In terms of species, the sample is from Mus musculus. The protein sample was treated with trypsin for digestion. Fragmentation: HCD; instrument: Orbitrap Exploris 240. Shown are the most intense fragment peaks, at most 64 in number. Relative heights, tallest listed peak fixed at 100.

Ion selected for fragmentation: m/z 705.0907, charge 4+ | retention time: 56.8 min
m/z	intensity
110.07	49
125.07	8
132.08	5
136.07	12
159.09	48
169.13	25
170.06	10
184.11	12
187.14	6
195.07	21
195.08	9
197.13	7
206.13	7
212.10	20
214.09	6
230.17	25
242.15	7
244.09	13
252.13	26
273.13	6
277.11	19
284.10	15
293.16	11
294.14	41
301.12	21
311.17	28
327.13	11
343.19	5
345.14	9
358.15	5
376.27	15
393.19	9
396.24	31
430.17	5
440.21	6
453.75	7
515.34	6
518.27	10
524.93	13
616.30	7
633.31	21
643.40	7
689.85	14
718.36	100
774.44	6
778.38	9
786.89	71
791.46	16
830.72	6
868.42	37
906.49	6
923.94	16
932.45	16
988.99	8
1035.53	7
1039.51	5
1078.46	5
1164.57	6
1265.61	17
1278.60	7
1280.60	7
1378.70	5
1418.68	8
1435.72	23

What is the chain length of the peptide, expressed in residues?
Residue count: 21.

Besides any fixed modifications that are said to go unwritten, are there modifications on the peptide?
Yes, modified as follows: a TMT 6/10/11-plex tag on K21.

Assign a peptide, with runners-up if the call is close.
NPVWNETLQYHGITEEDMQRK(+229.16), 0.99

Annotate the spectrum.
  718.36 y10++
  786.89 y11++
  110.07 immonium H
  159.09 immonium W
  294.14 b3-NH3
  868.42 y12++
  396.24 y4++
  311.17 b3
  169.13 int(PV-CO)
  230.17 cleaved tag
  1435.72 y10
  301.12 int(WN)
  195.07 b2-NH3
  633.31 y8++
  212.10 b2
  1265.61 y8
  791.46 y4
  923.94 y13-NH3++
  932.45 y13++
  376.27 y1
  689.85 y9++
  244.09 int(NE)
  524.93 y11+++
  184.11 a2
  136.07 immonium Y
  327.13 int(NET-H2O)
  293.16 b3-H2O
  518.27 y6++
  778.38 y11-NH3++
  195.08 int(HG)
  345.14 int(NET)
  988.99 y14++
  1418.68 y10-NH3
  242.15 int(LQ)
  197.13 int(PV)
  453.75 y5++
  1035.53 y6
  643.40 y3-NH3
  515.34 y2-NH3
  273.13 int(WN-CO)
  1164.57 y7
  906.49 y5
  774.44 y4-NH3
  343.19 int(TLQ)
  1039.51 y15++
  358.15 int(YHG)
  430.17 int(WNE)
  1378.70 y9